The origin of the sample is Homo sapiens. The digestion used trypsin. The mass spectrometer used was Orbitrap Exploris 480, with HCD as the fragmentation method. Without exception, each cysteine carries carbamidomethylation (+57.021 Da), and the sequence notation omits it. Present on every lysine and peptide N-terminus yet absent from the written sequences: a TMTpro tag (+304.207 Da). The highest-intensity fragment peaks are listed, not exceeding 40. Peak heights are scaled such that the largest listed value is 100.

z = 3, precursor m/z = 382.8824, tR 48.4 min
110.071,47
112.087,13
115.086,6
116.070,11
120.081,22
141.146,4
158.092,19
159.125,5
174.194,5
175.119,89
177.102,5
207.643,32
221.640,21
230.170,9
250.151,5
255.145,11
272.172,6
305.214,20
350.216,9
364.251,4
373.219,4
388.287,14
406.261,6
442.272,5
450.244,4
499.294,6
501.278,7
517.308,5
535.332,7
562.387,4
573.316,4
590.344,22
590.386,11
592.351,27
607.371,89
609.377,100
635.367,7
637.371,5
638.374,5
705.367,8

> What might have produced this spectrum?
HGFQTPR (secure)

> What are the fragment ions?
175.119 -> y1; 272.172 -> y2; 373.219 -> y3; 501.278 -> y4; 705.367 -> y6; 442.272 -> b1; 221.640 -> b1^2; 499.294 -> b2; 250.151 -> b2^2; 158.092 -> y1-NH3; 255.145 -> y2-NH3; 110.071 -> Imm-H; 112.087 -> Imm-R-NH3; 120.081 -> Imm-F; 305.214 -> intact tag